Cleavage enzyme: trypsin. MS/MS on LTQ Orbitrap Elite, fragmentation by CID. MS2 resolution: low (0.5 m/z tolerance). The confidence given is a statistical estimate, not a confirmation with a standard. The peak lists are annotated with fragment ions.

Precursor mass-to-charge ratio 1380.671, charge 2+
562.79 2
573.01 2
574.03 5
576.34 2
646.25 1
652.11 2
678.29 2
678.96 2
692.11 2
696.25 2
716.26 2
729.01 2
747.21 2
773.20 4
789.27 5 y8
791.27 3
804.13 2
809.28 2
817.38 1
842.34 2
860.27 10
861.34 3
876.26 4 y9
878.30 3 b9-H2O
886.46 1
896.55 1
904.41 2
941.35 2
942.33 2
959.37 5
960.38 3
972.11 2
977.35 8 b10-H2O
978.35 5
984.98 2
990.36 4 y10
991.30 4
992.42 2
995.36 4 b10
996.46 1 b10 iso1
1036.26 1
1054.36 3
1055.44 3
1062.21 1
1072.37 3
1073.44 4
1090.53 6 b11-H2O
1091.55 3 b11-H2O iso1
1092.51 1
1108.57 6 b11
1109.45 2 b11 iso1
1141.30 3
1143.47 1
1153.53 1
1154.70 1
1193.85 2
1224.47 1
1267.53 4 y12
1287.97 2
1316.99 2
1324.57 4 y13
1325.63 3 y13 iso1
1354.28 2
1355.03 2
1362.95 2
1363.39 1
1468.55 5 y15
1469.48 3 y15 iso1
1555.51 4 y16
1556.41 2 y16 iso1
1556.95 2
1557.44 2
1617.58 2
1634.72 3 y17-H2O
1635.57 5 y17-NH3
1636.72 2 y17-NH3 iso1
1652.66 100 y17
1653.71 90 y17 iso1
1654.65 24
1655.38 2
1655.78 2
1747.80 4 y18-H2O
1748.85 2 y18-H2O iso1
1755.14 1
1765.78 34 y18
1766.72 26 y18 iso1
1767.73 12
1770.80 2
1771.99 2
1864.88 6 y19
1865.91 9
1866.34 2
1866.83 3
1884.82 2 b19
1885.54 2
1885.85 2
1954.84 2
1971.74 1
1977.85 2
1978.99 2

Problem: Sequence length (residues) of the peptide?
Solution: 28 residues long.

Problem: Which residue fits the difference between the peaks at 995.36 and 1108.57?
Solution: That is a gap of 113.21, so it matches leucine or isoleucine (L/I) (residue mass 113.08).

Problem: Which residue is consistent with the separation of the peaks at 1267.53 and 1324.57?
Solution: Measured gap 57.04 versus residue mass 57.02: a match to glycine (G).

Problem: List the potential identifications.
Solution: SVSTSFSSLVLPSSGGNYNSGGVQSSVR (prob. 99%)

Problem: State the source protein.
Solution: Flagellar hook protein FlgE (BMW22_17995, A0A1L3ZCA9, Rhizobium leguminosarum), residues 38 to 65 (shared; other genes: 7).